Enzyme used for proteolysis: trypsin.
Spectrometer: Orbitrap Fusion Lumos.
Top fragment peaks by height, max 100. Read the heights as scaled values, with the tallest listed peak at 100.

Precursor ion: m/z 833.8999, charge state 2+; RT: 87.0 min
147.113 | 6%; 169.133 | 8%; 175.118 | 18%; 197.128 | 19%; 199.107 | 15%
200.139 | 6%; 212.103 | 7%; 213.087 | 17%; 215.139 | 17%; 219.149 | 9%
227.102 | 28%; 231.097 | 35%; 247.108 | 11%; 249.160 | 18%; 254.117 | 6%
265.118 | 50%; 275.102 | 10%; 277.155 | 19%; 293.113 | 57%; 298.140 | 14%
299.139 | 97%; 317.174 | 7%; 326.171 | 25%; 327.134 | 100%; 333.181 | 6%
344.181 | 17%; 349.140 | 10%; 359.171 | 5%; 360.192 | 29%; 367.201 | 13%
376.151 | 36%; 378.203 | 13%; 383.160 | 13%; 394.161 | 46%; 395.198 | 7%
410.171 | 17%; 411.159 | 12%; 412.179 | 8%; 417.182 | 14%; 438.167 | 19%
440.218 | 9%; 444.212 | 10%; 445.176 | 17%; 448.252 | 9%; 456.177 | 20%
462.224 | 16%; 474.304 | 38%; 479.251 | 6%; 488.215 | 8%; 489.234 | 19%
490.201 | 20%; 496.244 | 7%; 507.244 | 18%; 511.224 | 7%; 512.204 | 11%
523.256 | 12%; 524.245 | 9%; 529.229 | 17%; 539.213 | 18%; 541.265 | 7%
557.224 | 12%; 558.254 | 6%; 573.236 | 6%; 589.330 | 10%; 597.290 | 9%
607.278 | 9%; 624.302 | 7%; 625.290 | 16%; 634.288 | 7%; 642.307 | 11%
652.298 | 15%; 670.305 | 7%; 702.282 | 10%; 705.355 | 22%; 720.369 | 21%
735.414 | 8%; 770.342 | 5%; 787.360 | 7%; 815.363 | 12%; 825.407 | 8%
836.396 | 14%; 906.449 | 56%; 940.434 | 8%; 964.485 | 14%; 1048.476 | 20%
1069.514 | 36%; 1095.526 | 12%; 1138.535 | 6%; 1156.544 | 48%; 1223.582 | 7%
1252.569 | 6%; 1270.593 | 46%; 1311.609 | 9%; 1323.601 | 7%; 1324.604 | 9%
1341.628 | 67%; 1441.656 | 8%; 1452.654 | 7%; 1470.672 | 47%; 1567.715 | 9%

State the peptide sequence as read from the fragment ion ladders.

Neutral precursor mass: 1665.785 Da, from m/z 833.8999 at charge 2+.

y-ion series, C-terminus onward, starting at 19.018 (water plus a proton):
y1 175.118: +156.100 = R
y(n) 474.304: +299.186 = a stretch of undetermined residues
y(n) 589.330: +115.026 = D
y(n) 720.369: +131.039 = M
y(n) 906.449: +186.080 = W
y(n) 1069.514: +163.065 = Y
y(n) 1156.544: +87.030 = S
y(n) 1270.593: +114.049 = N
y(n) 1341.628: +71.035 = A
y(n) 1470.672: +129.044 = E
y(n) 1567.715: +97.043 = P
Going from the last y ion to the whole peptide (MH+): 99.08 = V

b series (read from the N-terminus; start 1.007, a proton):
b2 197.128: +196.121 = a gap consistent with P + V
b3 326.171: +129.043 = E

These singly charged ions give only part of the sequence: VPEANSYWMD<gap 299.186>R.

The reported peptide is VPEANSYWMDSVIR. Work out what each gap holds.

SVI weighs 299.185, for the gap of 299.186.
Total: 1665.782 Da calculated, 1665.785 Da from the precursor.

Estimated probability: 99%
Peak annotations: 1341.628 y11 | 906.449 y7 | 1156.544 y9 | 1470.672 y12 | 1270.593 y10 | 474.304 y4 | 1069.514 y8 | 326.171 b3 | 720.369 y6 | 197.128 b2 | 175.118 y1 | 298.140 int(PEA) | 589.330 y5 | 1324.604 y11-17 | 1567.715 y13 | 169.133 a2 | 412.179 int(PEAN) | 1452.654 y12-18 | 1138.535 y9-18 | 1252.569 y10-18